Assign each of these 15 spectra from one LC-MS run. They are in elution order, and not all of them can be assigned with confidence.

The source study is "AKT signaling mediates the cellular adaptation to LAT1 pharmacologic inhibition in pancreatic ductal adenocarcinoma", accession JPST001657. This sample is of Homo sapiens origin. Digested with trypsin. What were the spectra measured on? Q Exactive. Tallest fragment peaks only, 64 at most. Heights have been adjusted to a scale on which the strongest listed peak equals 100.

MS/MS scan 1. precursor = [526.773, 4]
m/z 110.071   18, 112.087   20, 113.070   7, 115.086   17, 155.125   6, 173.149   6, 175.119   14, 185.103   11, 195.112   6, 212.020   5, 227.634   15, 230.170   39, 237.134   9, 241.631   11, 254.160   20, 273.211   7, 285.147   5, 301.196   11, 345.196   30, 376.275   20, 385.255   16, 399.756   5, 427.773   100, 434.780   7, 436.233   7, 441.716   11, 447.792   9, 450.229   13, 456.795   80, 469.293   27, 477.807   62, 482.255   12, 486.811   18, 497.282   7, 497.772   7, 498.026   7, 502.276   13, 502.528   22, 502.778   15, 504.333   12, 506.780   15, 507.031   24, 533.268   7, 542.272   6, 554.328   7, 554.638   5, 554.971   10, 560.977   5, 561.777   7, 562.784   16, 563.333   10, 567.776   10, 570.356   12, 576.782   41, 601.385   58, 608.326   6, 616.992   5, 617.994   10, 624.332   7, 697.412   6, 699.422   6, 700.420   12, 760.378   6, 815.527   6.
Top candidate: [+229.1629]-DHSSSRPSS[+79.9663]PRPQK[+229.1629]
Confidence in the match: very strong, 98%
Annotated peaks: 110.071 [imm. H]; 112.087 [imm. R-NH3]; 230.170 [whole tag]; 241.631 [b2^2]; 285.147 [b3^2]; 301.196 [y3^2]; 345.196 [b1]; 376.275 [y1]; 427.773 [y5^2]; 441.716 [b6-NH3^2]; 450.229 [b6^2]; 482.255 [b2]; 502.276 [precursor-H3PO4^4]; 502.528 [precursor-H3PO4^4 iso1]; 502.778 [precursor-H3PO4^4 iso2]; 504.333 [y2]; 533.268 [b8-H2O^2]; 542.272 [b8^2]; 554.328 [y8-H3PO4^2]; 576.782 [b9-H3PO4^2]; 601.385 [y3]

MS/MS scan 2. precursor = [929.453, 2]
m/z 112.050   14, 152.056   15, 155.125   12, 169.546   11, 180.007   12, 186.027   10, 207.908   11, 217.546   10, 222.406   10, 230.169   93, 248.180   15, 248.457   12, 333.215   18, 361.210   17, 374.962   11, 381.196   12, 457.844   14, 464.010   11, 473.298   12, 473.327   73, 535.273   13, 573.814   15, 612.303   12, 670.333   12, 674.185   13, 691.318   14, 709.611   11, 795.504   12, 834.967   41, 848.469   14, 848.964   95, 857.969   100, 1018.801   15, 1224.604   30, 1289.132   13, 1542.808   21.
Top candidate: [+229.1629]-MSSEGPPRM[+15.9949]S[+79.9663]PK[+229.1629]
Confidence in the match: moderate, 80%
Annotated peaks: 230.169 [whole tag]; 333.215 [a1]; 361.210 [b1]; 473.327 [y2]; 535.273 [b3]

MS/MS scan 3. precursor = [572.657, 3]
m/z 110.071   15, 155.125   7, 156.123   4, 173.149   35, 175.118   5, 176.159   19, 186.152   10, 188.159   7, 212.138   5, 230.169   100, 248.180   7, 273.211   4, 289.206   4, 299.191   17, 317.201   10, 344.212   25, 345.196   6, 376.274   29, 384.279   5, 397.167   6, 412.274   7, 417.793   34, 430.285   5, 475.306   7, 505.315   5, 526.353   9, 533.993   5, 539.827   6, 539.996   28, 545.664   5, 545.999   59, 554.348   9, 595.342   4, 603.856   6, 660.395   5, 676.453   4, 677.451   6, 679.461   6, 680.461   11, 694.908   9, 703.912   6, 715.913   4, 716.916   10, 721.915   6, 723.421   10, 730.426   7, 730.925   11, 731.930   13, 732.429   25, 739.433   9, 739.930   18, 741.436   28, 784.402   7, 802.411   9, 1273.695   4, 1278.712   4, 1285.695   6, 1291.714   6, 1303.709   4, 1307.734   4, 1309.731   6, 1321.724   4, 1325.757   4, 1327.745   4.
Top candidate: [+229.1629]-S[+79.9663]IQEDTK[+229.1629]K[+229.1629]
Confidence in the match: very strong, 99%
Annotated peaks: 230.169 [whole tag]; 376.274 [y1]; 397.167 [b1]; 412.274 [b2-H3PO4]; 417.793 [y3^2]; 475.306 [y4^2]; 539.827 [y5^2]; 539.996 [precursor-H3PO4^3]; 595.342 [y6-NH3^2]; 603.856 [y6^2]; 660.395 [y7^2]; 784.402 [b5-H3PO4]

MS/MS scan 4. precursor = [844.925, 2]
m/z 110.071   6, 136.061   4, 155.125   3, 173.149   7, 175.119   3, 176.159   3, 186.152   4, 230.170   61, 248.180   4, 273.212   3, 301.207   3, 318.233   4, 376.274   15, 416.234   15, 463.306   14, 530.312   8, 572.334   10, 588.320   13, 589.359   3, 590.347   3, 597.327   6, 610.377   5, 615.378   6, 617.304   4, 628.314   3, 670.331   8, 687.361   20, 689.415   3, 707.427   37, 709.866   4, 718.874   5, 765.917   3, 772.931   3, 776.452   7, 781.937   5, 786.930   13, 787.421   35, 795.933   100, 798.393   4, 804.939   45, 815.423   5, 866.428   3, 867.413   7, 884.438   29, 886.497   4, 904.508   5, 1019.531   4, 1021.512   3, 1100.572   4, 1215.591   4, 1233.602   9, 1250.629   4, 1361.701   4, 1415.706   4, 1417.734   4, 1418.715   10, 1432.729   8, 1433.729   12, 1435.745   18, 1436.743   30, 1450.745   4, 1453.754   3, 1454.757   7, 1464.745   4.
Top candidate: [+229.1629]-ADRDQS[+79.9663]PFSK[+229.1629]
Confidence in the match: very strong, 99%
Annotated peaks: 230.170 [whole tag]; 273.212 [a1]; 301.207 [b1]; 376.274 [y1]; 416.234 [b2]; 463.306 [y2]; 572.334 [b3]; 588.320 [y8-H3PO4^2]; 610.377 [y3]; 670.331 [b4-NH3]; 687.361 [b4]; 689.415 [y4-H2O]; 707.427 [y4]; 776.452 [y5-H3PO4]; 787.421 [a5]; 795.933 [precursor-H3PO4^2]; 798.393 [b5-NH3]; 815.423 [b5]; 884.438 [b6-H3PO4]; 904.508 [y6-H3PO4]; 1019.531 [y7-H3PO4]; 1215.591 [b9-H3PO4]

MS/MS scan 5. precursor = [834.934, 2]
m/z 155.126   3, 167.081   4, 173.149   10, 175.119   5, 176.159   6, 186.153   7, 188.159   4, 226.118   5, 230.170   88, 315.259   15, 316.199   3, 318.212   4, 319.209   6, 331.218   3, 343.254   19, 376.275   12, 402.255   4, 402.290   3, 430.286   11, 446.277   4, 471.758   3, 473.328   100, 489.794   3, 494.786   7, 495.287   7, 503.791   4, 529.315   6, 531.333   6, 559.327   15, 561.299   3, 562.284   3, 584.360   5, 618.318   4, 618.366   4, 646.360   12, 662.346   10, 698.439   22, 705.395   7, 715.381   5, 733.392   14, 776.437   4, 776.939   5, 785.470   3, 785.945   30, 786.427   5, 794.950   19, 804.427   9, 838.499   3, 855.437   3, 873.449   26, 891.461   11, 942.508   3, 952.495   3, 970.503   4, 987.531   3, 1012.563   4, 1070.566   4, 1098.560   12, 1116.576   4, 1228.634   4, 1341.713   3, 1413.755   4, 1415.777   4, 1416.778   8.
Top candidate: [+229.1629]-LSESSAS[+79.9663]PQPK[+229.1629]
Confidence in the match: very strong, 99%
Annotated peaks: 226.118 [internal PQ]; 230.170 [whole tag]; 315.259 [a1]; 343.254 [b1]; 376.275 [y1]; 402.290 [a2]; 430.286 [b2]; 473.328 [y2]; 531.333 [a3]; 559.327 [b3]; 584.360 [y3-NH3]; 618.366 [a4]; 646.360 [b4]; 698.439 [y4]; 705.395 [a5]; 715.381 [b5-H2O]; 733.392 [b5]; 776.437 [a6]; 785.945 [precursor-H3PO4^2]; 804.427 [b6]; 838.499 [y6-H3PO4]; 873.449 [b7-H3PO4]; 970.503 [b8-H3PO4]; 1012.563 [y8-H3PO4]; 1098.560 [b9-H3PO4]; 1228.634 [y10-H3PO4]

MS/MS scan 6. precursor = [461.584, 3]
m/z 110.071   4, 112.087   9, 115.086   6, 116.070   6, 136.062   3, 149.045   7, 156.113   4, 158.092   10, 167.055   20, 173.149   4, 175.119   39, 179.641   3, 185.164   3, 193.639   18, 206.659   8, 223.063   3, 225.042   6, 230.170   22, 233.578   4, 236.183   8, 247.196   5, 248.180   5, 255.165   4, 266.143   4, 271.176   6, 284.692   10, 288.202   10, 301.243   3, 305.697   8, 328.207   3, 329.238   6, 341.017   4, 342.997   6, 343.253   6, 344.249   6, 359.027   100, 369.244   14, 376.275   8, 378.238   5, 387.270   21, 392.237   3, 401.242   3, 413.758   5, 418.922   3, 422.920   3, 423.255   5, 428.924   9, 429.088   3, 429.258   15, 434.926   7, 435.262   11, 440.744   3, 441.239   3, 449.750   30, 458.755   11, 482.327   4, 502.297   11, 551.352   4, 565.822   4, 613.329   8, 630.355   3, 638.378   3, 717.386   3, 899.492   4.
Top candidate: [+229.1629]-RLS[+79.9663]SQDVLR
Confidence in the match: very strong, 98%
Annotated peaks: 112.087 [imm. R-NH3]; 158.092 [y1-NH3]; 175.119 [y1]; 193.639 [b1^2]; 230.170 [whole tag]; 271.176 [y2-NH3]; 284.692 [b3-H3PO4^2]; 288.202 [y2]; 328.207 [b4-H3PO4^2]; 387.270 [y3]; 392.237 [b5-H3PO4^2]; 428.924 [precursor-H3PO4^3]; 429.258 [precursor-H3PO4^3 iso1]; 449.750 [b6-H3PO4^2]; 482.327 [b2-NH3]; 502.297 [y4]; 613.329 [y5-NH3]; 630.355 [y5]; 717.386 [y6]; 899.492 [y8-H3PO4]

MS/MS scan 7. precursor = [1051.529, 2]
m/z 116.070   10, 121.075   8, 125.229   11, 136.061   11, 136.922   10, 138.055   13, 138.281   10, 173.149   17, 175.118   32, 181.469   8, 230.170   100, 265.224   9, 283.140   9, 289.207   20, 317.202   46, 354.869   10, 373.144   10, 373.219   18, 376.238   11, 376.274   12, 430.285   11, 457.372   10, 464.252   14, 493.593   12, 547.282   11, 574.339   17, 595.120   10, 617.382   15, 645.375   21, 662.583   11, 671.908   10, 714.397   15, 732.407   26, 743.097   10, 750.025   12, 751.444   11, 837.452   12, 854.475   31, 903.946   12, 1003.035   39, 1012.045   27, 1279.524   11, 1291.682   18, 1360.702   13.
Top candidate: [+229.1629]-SLGSAS[+79.9663]PGPGQPPLSSPTR
Confidence in the match: strong, 95%
Annotated peaks: 175.118 [y1]; 230.170 [whole tag]; 283.140 [internal PGQ]; 289.207 [a1]; 317.202 [b1]; 373.219 [y3]; 430.285 [b2]; 547.282 [y5]; 574.339 [b4]; 617.382 [a5]; 645.375 [b5]; 714.397 [b6-H3PO4]; 837.452 [y8-NH3]; 854.475 [y8]

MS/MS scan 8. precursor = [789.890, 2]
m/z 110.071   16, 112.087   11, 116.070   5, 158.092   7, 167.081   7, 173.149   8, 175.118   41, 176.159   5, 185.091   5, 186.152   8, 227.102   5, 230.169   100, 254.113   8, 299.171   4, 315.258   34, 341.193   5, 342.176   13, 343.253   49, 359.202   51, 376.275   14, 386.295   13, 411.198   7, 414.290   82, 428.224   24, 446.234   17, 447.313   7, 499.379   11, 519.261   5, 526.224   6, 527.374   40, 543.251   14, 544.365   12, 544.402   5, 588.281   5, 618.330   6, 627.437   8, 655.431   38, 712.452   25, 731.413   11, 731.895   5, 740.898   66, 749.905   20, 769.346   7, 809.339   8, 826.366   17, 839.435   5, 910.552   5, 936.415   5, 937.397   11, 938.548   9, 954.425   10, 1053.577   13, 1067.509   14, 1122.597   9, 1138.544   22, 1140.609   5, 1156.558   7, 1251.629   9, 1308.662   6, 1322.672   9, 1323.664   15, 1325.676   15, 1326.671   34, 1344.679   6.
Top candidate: [+229.1629]-LAIQGPEDS[+79.9663]PSR
Confidence in the match: very strong, 98%
Annotated peaks: 112.087 [imm. R-NH3]; 158.092 [y1-NH3]; 167.081 [internal PS-H2O]; 175.118 [y1]; 185.091 [internal PS]; 227.102 [internal PE]; 230.169 [whole tag]; 299.171 [internal IQG]; 315.258 [a1]; 341.193 [y3-H2O]; 342.176 [y3-NH3]; 343.253 [b1]; 359.202 [y3]; 386.295 [a2]; 414.290 [b2]; 428.224 [y4-H3PO4]; 499.379 [a3]; 527.374 [b3]; 543.251 [y5-H3PO4]; 627.437 [a4]; 655.431 [b4]; 712.452 [b5]; 740.898 [precursor-H3PO4^2]; 769.346 [y7-H3PO4]; 826.366 [y8-H3PO4]; 910.552 [a7]; 938.548 [b7]; 954.425 [y9-H3PO4]; 1053.577 [b8]; 1067.509 [y10-H3PO4]; 1122.597 [b9-H3PO4]; 1138.544 [y11-H3PO4]

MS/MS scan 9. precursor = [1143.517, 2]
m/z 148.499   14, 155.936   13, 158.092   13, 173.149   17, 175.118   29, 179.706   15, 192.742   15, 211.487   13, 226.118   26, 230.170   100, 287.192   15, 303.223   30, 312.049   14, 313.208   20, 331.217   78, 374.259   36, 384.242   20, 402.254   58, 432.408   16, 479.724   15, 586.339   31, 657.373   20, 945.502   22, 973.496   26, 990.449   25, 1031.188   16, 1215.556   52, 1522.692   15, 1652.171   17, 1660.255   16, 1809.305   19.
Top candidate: [+229.1629]-TAPSAGMQPQPSLC[+57.0215]SS[+79.9663]AMR
Confidence in the match: very weak, 35%
Competing matches: [+229.1629]-TAPSAGMQPQPSLC[+57.0215]S[+79.9663]SAMR - very weak, 30%; [+229.1629]-TAPSAGMQPQPS[+79.9663]LC[+57.0215]SSAMR - very weak, 25%
The peaks do not settle the modification site.
Annotated peaks (top candidate): 158.092 [y1-NH3]; 175.118 [y1]; 226.118 [internal QP]; 230.170 [whole tag]; 303.223 [a1]; 331.217 [b1]; 374.259 [a2]; 384.242 [b2-H2O]; 402.254 [b2]; 586.339 [b4]; 657.373 [b5]; 945.502 [a8]; 973.496 [b8]; 990.449 [y9-H3PO4]; 1215.556 [y11-H3PO4]

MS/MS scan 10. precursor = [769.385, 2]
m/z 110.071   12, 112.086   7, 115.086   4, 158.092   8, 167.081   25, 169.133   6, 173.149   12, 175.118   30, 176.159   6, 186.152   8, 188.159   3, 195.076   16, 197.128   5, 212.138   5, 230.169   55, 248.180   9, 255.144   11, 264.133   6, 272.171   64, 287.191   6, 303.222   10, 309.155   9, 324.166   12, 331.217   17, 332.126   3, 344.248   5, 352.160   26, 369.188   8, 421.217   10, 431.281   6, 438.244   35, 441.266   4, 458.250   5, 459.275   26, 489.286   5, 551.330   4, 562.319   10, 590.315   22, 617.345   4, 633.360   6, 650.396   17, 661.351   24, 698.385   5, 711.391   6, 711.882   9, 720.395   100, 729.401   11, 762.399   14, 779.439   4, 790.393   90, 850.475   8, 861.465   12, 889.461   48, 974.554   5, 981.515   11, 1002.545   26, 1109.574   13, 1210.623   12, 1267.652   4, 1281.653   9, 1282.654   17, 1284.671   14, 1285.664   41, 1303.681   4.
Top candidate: [+229.1629]-TQMAEVLPS[+79.9663]PR
Confidence in the match: very strong, 99%
Annotated peaks: 112.086 [imm. R-NH3]; 158.092 [y1-NH3]; 175.118 [y1]; 230.169 [whole tag]; 255.144 [y2-NH3]; 272.171 [y2]; 303.222 [a1]; 331.217 [b1]; 332.126 [internal MAE]; 431.281 [a2]; 438.244 [y4-H3PO4]; 441.266 [b2-H2O]; 459.275 [b2]; 551.330 [y5-H3PO4]; 562.319 [a3]; 590.315 [b3]; 633.360 [a4]; 650.396 [y6-H3PO4]; 661.351 [b4]; 720.395 [precursor-H3PO4^2]; 762.399 [a5]; 779.439 [y7-H3PO4]; 790.393 [b5]; 850.475 [y8-H3PO4]; 861.465 [a6]; 889.461 [b6]; 974.554 [a7]; 981.515 [y9-H3PO4]; 1002.545 [b7]; 1109.574 [y10-H3PO4]

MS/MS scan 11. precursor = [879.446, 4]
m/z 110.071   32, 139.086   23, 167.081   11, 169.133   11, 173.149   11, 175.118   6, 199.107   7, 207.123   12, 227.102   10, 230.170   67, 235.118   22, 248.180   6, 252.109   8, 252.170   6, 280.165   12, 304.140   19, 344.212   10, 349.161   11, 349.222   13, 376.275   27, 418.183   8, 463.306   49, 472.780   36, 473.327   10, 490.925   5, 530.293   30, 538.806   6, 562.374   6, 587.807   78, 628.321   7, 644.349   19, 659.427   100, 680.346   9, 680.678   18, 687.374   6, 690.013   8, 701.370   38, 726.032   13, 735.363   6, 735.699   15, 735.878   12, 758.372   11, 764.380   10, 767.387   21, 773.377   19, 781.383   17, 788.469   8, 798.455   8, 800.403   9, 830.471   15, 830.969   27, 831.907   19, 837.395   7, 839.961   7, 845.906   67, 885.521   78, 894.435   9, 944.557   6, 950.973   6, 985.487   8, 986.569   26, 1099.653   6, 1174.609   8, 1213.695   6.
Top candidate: [+229.1629]-NK[+229.1629]QDDDLNC[+57.0215]EPLS[+79.9663]PHNITPEPVSK[+229.1629]
Confidence in the match: very strong, 99%
Annotated peaks: 110.071 [imm. H]; 199.107 [internal TP]; 207.123 [internal PH-CO]; 227.102 [internal EP]; 230.170 [whole tag]; 235.118 [internal PH]; 252.109 [internal HN]; 344.212 [b1]; 349.161 [internal PHN]; 376.275 [y1]; 463.306 [y2]; 472.780 [b4^2]; 530.293 [b5^2]; 562.374 [y3]; 587.807 [b6^2]; 644.349 [b7^2]; 659.427 [y4]; 701.370 [b8^2]; 781.383 [b9^2]; 788.469 [y5]; 837.395 [b10-NH3^2]; 845.906 [b10^2]; 885.521 [y6]; 894.435 [b11^2]; 944.557 [b4]; 950.973 [b12^2]; 985.487 [b13-H3PO4^2]; 986.569 [y7]; 1099.653 [y8]; 1174.609 [b6]; 1213.695 [y9]

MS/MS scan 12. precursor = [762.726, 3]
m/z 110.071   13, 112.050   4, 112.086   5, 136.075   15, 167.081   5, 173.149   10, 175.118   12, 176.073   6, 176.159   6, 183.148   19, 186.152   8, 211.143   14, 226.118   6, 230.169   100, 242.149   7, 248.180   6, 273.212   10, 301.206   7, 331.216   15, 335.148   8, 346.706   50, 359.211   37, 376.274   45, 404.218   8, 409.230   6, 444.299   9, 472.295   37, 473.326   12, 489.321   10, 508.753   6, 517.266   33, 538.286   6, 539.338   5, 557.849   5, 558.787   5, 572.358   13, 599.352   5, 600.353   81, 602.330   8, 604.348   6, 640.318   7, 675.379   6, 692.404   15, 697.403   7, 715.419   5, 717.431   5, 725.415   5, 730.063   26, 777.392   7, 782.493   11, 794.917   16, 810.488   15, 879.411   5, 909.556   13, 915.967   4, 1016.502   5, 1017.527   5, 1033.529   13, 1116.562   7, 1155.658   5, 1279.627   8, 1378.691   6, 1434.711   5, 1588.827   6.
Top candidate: [+229.1629]-ELQPIVYT[+79.9663]PEDC[+57.0215]RK[+229.1629]
Confidence in the match: very strong, 99%
Annotated peaks: 112.086 [imm. R-NH3]; 136.075 [imm. Y]; 183.148 [internal PI-CO]; 211.143 [internal PI]; 226.118 [internal QP]; 230.169 [whole tag]; 242.149 [internal LQ]; 331.216 [a1]; 346.706 [y3^2]; 359.211 [b1]; 376.274 [y1]; 404.218 [y4^2]; 444.299 [a2]; 472.295 [b2]; 508.753 [y6-NH3^2]; 517.266 [y6^2]; 558.787 [y7-H3PO4^2]; 572.358 [a3]; 600.353 [b3]; 640.318 [y8-H3PO4^2]; 675.379 [y3-NH3]; 692.404 [y3]; 697.403 [b4]; 730.063 [precursor-H3PO4^3]; 782.493 [a5]; 794.917 [y11-H3PO4^2]; 810.488 [b5]; 909.556 [b6]; 1016.502 [y6-NH3]; 1033.529 [y6]; 1116.562 [y7-H3PO4]; 1155.658 [b8-H3PO4]; 1279.627 [y8-H3PO4]; 1378.691 [y9-H3PO4]; 1588.827 [y11-H3PO4]

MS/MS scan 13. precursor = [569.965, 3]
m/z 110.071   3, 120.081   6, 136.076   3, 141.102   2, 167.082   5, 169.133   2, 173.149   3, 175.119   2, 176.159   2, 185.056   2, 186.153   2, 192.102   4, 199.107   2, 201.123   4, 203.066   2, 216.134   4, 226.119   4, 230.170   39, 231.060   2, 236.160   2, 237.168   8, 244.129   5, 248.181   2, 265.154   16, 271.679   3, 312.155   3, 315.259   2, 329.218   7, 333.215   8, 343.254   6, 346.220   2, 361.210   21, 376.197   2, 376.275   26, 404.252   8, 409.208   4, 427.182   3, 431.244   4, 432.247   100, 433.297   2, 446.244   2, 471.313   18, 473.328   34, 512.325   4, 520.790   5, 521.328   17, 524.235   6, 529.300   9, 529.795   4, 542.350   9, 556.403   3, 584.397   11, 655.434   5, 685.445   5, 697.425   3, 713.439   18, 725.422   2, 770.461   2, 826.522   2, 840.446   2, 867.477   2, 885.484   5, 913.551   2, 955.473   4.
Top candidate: [+229.1629]-MAPPVDDLS[+79.9663]PK[+229.1629]
Confidence in the match: very strong, 99%
Annotated peaks: 203.066 [internal DD-CO]; 230.170 [whole tag]; 231.060 [internal DD]; 237.168 [y2^2]; 271.679 [y3-H3PO4^2]; 312.155 [y3-NH3^2]; 333.215 [a1]; 361.210 [b1]; 376.275 [y1]; 404.252 [a2]; 409.208 [internal PPVD]; 427.182 [internal PVDD]; 432.247 [b2]; 473.328 [y2]; 524.235 [internal PPVDD]; 529.300 [b3]; 542.350 [y3-H3PO4]; 655.434 [y4-H3PO4]; 697.425 [a5]; 725.422 [b5]; 770.461 [y5-H3PO4]; 840.446 [b6]; 885.484 [y6-H3PO4]; 955.473 [b7]

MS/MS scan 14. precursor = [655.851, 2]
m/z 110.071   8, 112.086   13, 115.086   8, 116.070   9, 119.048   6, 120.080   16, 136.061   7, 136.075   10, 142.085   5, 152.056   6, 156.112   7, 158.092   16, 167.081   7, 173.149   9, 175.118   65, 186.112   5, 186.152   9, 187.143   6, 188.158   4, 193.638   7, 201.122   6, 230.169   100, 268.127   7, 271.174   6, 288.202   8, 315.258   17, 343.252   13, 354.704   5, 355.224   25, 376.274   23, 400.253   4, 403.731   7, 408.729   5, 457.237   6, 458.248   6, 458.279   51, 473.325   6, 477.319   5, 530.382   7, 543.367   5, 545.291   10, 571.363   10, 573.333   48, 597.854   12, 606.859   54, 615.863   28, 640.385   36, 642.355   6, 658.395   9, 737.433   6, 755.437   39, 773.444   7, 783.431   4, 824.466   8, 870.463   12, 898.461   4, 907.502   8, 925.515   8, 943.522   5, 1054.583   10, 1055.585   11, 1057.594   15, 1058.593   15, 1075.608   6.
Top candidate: [+229.1629]-IDIS[+79.9663]PSTLR
Confidence in the match: very strong, 99%
Annotated peaks: 112.086 [imm. R-NH3]; 158.092 [y1-NH3]; 175.118 [y1]; 230.169 [whole tag]; 271.174 [y2-NH3]; 288.202 [y2]; 315.258 [a1]; 343.252 [b1]; 458.279 [b2]; 543.367 [a3]; 571.363 [b3]; 573.333 [y5]; 606.859 [precursor-H3PO4^2]; 640.385 [b4-H3PO4]; 642.355 [y6-H3PO4]; 737.433 [b5-H3PO4]; 755.437 [y7-H3PO4]; 824.466 [b6-H3PO4]; 870.463 [y8-H3PO4]; 925.515 [b7-H3PO4]

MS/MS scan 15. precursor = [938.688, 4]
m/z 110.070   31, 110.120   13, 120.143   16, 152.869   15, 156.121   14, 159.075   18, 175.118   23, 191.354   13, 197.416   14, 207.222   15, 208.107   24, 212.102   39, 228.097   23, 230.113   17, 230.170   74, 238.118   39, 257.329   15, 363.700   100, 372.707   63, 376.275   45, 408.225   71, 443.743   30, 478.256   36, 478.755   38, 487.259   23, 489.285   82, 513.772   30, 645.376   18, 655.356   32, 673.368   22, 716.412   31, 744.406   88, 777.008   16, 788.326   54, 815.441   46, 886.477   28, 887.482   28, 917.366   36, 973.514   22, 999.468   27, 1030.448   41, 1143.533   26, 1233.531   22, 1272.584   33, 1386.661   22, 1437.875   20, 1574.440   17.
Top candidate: [+229.1629]-STAPSAAASASASAAASS[+79.9663]PAGGGAEALELLEHC[+57.0215]GVC[+57.0215]R
Confidence in the match: very weak, 35%
Competing matches: [+229.1629]-STAPSAAASAS[+79.9663]ASAAASSPAGGGAEALELLEHC[+57.0215]GVC[+57.0215]R - very weak, 20%; [+229.1629]-STAPSAAASASAS[+79.9663]AAASSPAGGGAEALELLEHC[+57.0215]GVC[+57.0215]R - very weak, 15%; [+229.1629]-STAPSAAASASASAAAS[+79.9663]SPAGGGAEALELLEHC[+57.0215]GVC[+57.0215]R - very weak, 10%
The peaks do not settle the modification site.
Annotated peaks (top candidate): 110.070 [imm. H]; 175.118 [y1]; 212.102 [internal SAA-H2O]; 230.113 [internal SAA]; 230.170 [whole tag]; 489.285 [b3]; 645.376 [a5]; 655.356 [b5-H2O]; 673.368 [b5]; 716.412 [a6]; 744.406 [b6]; 788.326 [y6]; 815.441 [b7]; 886.477 [b8]; 887.482 [b8 iso1]; 917.366 [y7]; 973.514 [b9]; 1030.448 [y8]; 1143.533 [y9]; 1272.584 [y10]